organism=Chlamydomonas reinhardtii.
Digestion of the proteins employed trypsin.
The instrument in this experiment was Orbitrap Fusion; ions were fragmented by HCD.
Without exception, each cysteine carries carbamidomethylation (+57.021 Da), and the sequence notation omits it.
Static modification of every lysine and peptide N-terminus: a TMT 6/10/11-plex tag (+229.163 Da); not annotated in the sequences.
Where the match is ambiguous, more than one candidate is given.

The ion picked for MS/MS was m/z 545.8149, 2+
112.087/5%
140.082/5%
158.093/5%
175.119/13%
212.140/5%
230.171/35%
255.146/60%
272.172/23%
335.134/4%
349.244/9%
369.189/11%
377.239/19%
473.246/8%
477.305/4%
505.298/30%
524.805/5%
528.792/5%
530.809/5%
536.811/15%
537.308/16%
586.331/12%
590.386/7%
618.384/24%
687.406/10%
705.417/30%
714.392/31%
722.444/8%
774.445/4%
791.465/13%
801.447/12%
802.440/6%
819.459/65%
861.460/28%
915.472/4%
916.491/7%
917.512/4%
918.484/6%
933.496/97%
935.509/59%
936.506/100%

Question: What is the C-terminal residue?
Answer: R (arginine).

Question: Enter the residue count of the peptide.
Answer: 7 residues long.

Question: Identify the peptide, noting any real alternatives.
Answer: FQLSNPR (0.99)

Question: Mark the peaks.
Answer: 112.087 (immonium R-17) | 158.093 (y1-17) | 175.119 (y1) | 230.171 (whole tag) | 255.146 (y2-17) | 272.172 (y2) | 349.244 (a1) | 369.189 (y3-17) | 377.239 (b1) | 473.246 (y4) | 477.305 (a2) | 505.298 (b2) | 536.811 (prec-18^2+) | 537.308 (prec-18^2+ isotope) | 586.331 (y5) | 590.386 (a3) | 618.384 (b3) | 687.406 (b4-18) | 705.417 (b4) | 714.392 (y6) | 791.465 (a5) | 801.447 (b5-18) | 819.459 (b5)